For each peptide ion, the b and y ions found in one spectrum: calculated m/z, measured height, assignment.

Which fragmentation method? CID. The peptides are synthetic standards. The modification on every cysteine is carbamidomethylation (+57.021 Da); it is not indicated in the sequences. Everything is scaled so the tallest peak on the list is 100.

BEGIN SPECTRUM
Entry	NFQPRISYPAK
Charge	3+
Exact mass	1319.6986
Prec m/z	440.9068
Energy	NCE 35
m/z	RelativeIntensity [%]	assignment
147.11	1	y(1)
158.10	1	y(3)(2+)
218.15	1	y(2)
239.64	1	y(4)(2+)
262.12	18	b(2)
283.15	1	y(5)(2+)
315.20	4	y(3)
322.17	1	b(5)(2+)
339.69	1	y(6)(2+)
378.71	1	b(6)(2+)
390.18	14	b(3)
422.23	11	b(7)(2+)
466.27	84	y(8)(2+)
478.27	3	y(4)
487.23	1	b(4)
503.76	1	b(8)(2+)
530.30	100	y(9)(2+)
552.29	2	b(9)(2+)
565.30	3	y(5)
587.80	2	b(10)(2+)
603.84	41	y(10)(2+)
678.38	2	y(6)
756.42	1	b(6)
834.48	1	y(7)
843.45	1	b(7)
931.54	1	y(8)
END SPECTRUM

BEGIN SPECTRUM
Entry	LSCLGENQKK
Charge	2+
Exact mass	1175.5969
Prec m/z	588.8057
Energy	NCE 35
m/z	RelativeIntensity [%]	assignment
201.12	7	b(2)
275.21	5	y(2)
352.19	1	y(6)(2+)
361.15	20	b(3)
403.27	2	y(3)
474.24	10	b(4)
488.75	100	y(8)(2+)
515.75	3	b(9)(2+)
517.31	25	y(4)
531.26	13	b(5)
532.26	92	y(9)(2+)
646.35	13	y(5)
660.30	5	b(6)
703.37	96	y(6)
774.35	3	b(7)
816.46	44	y(7)
902.40	5	b(8)
976.49	18	y(8)
1030.50	11	b(9)
1063.52	4	y(9)
END SPECTRUM

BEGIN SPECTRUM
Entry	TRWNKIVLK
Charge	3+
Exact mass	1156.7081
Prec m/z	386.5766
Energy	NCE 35
m/z	RelativeIntensity [%]	assignment
147.11	38	y(1)
180.14	1	y(3)(2+)
222.62	1	b(3)(2+)
236.68	17	y(4)(2+)
258.16	31	b(2)
260.20	31	y(2)
279.64	4	b(4)(2+)
300.73	8	y(5)(2+)
343.69	8	b(5)(2+)
359.27	100	y(3)
400.23	63	b(6)(2+)
444.24	12	b(3)
449.77	30	b(7)(2+)
450.79	18	y(7)(2+)
472.35	63	y(4)
506.31	25	b(8)(2+)
558.28	31	b(4)
600.44	6	y(5)
686.37	32	b(5)
714.49	1	y(6)
799.46	7	b(6)
898.53	2	b(7)
900.57	1	y(7)
END SPECTRUM

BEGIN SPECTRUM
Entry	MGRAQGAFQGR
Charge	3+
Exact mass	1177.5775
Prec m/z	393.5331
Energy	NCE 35
m/z	RelativeIntensity [%]	assignment
173.09	1	b(3)(2+)
175.12	1	y(1)
180.60	1	y(3)(2+)
189.07	1	b(2)
208.61	1	b(4)(2+)
232.14	12	y(2)
254.14	15	y(4)(2+)
272.64	5	b(5)(2+)
301.15	1	b(6)(2+)
318.17	3	y(6)(2+)
336.67	15	b(7)(2+)
345.17	1	b(3)
360.20	29	y(3)
382.20	6	y(7)(2+)
410.20	6	b(8)(2+)
416.21	1	b(4)
417.71	1	y(8)(2+)
474.23	6	b(9)(2+)
495.77	4	y(9)(2+)
502.74	1	b(10)(2+)
507.27	53	y(4)
524.28	100	y(10)(2+)
544.27	5	b(5)
578.30	3	y(5)
601.29	4	b(6)
635.33	10	y(6)
672.32	11	b(7)
763.38	1	y(7)
819.39	1	b(8)
834.42	1	y(8)
947.45	1	b(9)
END SPECTRUM

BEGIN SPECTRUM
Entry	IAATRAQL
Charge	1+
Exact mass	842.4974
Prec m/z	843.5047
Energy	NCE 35
m/z	RelativeIntensity [%]	assignment
256.17	1	b(3)
260.16	1	y(2)
331.20	1	y(3)
357.21	4	b(4)
487.30	2	y(4)
513.31	25	b(5)
584.35	11	b(6)
588.35	4	y(5)
659.38	3	y(6)
712.41	19	b(7)
730.42	100	y(7)
END SPECTRUM

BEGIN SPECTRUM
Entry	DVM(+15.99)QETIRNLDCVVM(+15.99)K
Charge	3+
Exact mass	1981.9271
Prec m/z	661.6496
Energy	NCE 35
m/z	RelativeIntensity [%]	assignment
215.10	5	b(2)
294.15	4	y(2)
326.66	1	y(5)(2+)
362.14	6	b(3)
384.17	2	y(6)(2+)
393.22	4	y(3)
440.72	2	y(7)(2+)
490.20	3	b(4)
492.29	4	y(4)
495.24	7	b(8)(2+)
552.26	24	b(9)(2+)
575.79	16	y(9)(2+)
608.80	35	b(10)(2+)
619.24	13	b(5)
632.33	14	y(10)(2+)
652.32	49	y(5)
666.32	1	b(11)(2+)
682.85	26	y(11)(2+)
720.29	5	b(6)
746.33	8	b(12)(2+)
747.38	21	y(12)(2+)
767.34	39	y(6)
795.87	8	b(13)(2+)
811.41	55	y(13)(2+)
833.37	4	b(7)
845.40	7	b(14)(2+)
880.43	6	y(7)
884.92	100	y(14)(2+)
918.92	6	b(15)(2+)
934.46	1	y(15)(2+)
989.47	2	b(8)
994.47	5	y(8)
1103.52	3	b(9)
1216.60	1	b(10)
1331.63	1	b(11)
1491.66	1	b(12)
1621.80	1	y(13)
END SPECTRUM

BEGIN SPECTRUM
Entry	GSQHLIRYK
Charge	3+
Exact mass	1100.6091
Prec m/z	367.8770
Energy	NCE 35
m/z	RelativeIntensity [%]	assignment
145.06	16	b(2)
147.11	4	y(1)
205.59	1	b(4)(2+)
233.64	3	y(3)(2+)
262.13	1	b(5)(2+)
273.12	1	b(3)
290.18	11	y(4)(2+)
310.18	4	y(2)
318.68	12	b(6)(2+)
346.73	40	y(5)(2+)
396.73	10	b(7)(2+)
410.18	5	b(4)
415.26	97	y(6)(2+)
466.28	8	y(3)
478.26	26	b(8)(2+)
479.29	100	y(7)(2+)
522.80	21	y(8)(2+)
523.26	21	b(5)
579.36	9	y(4)
636.35	2	b(6)
692.45	7	y(5)
829.50	1	y(6)
END SPECTRUM

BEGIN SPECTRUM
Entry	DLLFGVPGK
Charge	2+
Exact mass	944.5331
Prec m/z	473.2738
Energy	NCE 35
m/z	RelativeIntensity [%]	assignment
147.11	1	y(1)
204.13	2	y(2)
229.12	44	b(2)
229.14	44	y(5)(2+)
301.19	53	y(3)
342.20	51	b(3)
359.22	15	y(7)(2+)
400.26	6	y(4)
415.76	1	y(8)(2+)
457.28	49	y(5)
489.27	19	b(4)
546.29	5	b(5)
604.35	100	y(6)
645.36	48	b(6)
717.43	62	y(7)
742.41	1	b(7)
799.43	1	b(8)
END SPECTRUM

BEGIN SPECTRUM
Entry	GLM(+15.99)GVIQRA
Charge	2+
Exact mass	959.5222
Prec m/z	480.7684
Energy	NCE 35
m/z	RelativeIntensity [%]	assignment
171.11	2	b(2)
244.15	1	y(4)(2+)
246.16	14	y(2)
293.69	1	y(5)(2+)
318.15	10	b(3)
322.20	1	y(6)(2+)
374.21	29	y(3)
375.17	10	b(4)
395.72	100	y(7)(2+)
436.24	45	b(8)(2+)
452.26	2	y(8)(2+)
474.24	15	b(5)
487.30	74	y(4)
586.37	8	y(5)
587.32	21	b(6)
643.39	47	y(6)
715.38	9	b(7)
790.42	9	y(7)
871.48	1	b(8)
END SPECTRUM

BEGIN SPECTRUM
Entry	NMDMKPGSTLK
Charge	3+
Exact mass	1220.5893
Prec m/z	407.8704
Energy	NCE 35
m/z	RelativeIntensity [%]	assignment
147.11	7	y(1)
181.13	1	y(3)(2+)
246.09	15	b(2)
260.20	4	y(2)
301.68	4	y(6)(2+)
310.63	1	b(5)(2+)
361.12	4	b(3)
361.24	4	y(3)
365.73	2	y(7)(2+)
387.67	2	b(7)(2+)
431.18	23	b(8)(2+)
431.25	23	y(8)(2+)
448.28	1	y(4)
481.71	1	b(9)(2+)
488.76	100	y(9)(2+)
492.16	1	b(4)
505.30	3	y(5)
538.25	4	b(10)(2+)
554.28	21	y(10)(2+)
602.35	9	y(6)
620.25	1	b(5)
717.31	1	b(6)
730.45	1	y(7)
774.33	1	b(7)
861.49	1	y(8)
962.41	1	b(9)
976.51	1	y(9)
END SPECTRUM